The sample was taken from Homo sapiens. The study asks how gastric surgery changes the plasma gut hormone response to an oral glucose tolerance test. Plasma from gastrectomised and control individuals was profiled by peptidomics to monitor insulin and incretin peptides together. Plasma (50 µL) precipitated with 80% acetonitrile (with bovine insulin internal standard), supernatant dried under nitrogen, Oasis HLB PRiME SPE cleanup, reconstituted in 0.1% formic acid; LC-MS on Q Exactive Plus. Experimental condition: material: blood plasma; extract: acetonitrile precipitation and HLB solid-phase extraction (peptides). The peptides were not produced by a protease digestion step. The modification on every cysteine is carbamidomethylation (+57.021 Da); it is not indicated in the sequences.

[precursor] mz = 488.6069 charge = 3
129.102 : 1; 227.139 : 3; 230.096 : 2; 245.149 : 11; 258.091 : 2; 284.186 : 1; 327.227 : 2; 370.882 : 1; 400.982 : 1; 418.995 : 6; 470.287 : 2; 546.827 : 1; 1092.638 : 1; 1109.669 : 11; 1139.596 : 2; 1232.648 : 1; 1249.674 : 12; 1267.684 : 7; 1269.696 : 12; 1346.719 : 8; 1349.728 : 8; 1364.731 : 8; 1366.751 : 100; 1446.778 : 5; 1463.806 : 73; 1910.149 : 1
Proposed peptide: PPCPGRIRHFKV, 0.90
PTMs: only the fixed ones | Formula: C66H106N22O14S | Error: +0.6 ppm | Intensity explained: 77% | Bonds covered: 4 of 11 | From protein: Alpha-2-HS-glycoprotein (AHSG, P02765) | Position in protein: 356-367 | Protein's organism: Homo sapiens | Precursor neutral mass: 1462.799 Da
Labelled peaks: 230.096 int PC-CO | 258.091 int PC | 546.827 y(9)-NH3^2 | 1092.638 y(9)-NH3 | 1109.669 y(9) | 1269.696 y(10) | 1346.719 b(11) | 1349.728 y(11)-NH3 | 1366.751 y(11) | 1463.806 precursor